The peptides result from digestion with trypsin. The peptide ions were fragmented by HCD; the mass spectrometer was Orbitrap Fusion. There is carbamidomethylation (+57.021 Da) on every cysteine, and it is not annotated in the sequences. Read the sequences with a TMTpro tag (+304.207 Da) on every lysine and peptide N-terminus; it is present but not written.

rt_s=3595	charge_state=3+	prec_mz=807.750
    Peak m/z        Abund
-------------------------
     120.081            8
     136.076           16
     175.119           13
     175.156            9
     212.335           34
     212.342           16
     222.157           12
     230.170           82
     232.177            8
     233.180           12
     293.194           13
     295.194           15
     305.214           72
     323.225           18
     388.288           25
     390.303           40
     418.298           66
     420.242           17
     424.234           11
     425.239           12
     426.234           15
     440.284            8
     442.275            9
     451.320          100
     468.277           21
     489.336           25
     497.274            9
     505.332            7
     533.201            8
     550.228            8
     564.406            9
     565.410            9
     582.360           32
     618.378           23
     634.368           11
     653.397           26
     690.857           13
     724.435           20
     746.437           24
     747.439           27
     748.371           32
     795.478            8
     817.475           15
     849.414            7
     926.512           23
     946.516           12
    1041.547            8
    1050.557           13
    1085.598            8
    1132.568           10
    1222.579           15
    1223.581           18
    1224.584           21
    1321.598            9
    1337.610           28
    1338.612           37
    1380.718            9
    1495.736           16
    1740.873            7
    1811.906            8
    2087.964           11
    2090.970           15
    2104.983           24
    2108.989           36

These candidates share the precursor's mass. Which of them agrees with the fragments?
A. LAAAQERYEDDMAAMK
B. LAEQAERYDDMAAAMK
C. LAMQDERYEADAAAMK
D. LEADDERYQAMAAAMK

LAEQAERYDDMAAAMK, labeled B. A count of matched b and y ions gives 7 for A, 18 for B, 8 for C and 11 for D.

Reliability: 0.99
Fragment matches:
451.320 → y1
582.360 → y2
653.397 → y3
724.435 → y4
795.478 → y5
926.512 → y6
1041.547 → y7
418.298 → b1
489.336 → b2
618.378 → b3
746.437 → b4
817.475 → b5
946.516 → b6
1380.718 → b9
690.857 → b9(2+)
1495.736 → b10
748.371 → b10(2+)
849.414 → b12(2+)
1085.598 → b7-NH3
390.303 → a1
550.228 → int RYDD
136.076 → imm Y
305.214 → intact tag